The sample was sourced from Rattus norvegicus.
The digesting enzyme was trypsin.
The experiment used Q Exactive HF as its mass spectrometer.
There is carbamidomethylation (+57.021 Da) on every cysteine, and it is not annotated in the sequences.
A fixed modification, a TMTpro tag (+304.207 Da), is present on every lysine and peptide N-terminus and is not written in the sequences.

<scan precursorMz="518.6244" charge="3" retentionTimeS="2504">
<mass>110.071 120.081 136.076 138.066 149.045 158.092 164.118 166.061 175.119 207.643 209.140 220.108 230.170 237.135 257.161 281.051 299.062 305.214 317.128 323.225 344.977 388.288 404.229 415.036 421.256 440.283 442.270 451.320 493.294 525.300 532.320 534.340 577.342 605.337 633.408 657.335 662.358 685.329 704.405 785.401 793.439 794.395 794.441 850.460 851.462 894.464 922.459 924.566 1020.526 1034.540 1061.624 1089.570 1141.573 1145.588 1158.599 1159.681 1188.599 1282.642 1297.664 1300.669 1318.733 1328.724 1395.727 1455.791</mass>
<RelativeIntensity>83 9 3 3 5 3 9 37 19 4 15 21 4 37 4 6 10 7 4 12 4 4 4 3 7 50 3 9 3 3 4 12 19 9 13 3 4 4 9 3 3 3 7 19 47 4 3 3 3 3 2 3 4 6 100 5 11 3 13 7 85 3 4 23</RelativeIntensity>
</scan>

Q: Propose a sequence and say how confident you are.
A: VHYGCVIFVR
Estimated confidence: confident, 99%
Lower-ranked matches: nothing close

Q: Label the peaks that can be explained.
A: 110.071 imm H, 175.119 y1, 850.460 y7, 633.408 y5, 534.340 y4, 120.081 imm F, 704.405 b3, 305.214 intact tag, 421.256 y3, 404.229 y3-NH3, 257.161 y2-NH3, 317.128 int. GCV, 793.439 y6, 136.076 imm Y, 158.092 y1-NH3, 1020.526 b6